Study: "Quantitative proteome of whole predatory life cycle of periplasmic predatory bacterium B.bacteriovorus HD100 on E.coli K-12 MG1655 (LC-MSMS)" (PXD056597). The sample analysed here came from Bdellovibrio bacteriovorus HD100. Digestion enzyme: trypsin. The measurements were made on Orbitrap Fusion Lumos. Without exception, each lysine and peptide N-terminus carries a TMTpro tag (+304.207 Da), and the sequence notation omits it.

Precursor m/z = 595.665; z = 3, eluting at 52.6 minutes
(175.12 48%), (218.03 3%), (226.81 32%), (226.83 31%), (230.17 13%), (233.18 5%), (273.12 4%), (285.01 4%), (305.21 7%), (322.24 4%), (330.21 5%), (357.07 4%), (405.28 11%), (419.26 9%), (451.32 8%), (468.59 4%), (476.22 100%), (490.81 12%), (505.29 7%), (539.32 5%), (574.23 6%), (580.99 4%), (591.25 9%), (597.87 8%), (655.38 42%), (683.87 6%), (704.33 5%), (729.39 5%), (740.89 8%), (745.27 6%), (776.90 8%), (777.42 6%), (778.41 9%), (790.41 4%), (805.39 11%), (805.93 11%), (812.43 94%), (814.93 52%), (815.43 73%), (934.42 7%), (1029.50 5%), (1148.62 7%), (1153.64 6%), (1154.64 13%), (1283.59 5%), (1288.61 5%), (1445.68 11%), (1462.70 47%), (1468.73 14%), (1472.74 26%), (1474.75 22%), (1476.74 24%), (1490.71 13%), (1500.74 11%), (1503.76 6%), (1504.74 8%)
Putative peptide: NKETLDWDR (50%); NKETIDWDR (50%)
Leucine and isoleucine cannot be told apart here.
Observed mass: 1783.973 Da
Marked peaks (top candidate):
175.12 → y(1)
273.12 → y(2)-NH3
305.21 → cleaved tag
419.26 → b(1)
476.22 → y(3)
490.81 → b(3)++
574.23 → y(4)-NH3
591.25 → y(4)
597.87 → b(5)++
655.38 → b(6)++
683.87 → y(8)++
704.33 → y(5)
805.39 → y(6)
805.93 → b(8)++
934.42 → y(7)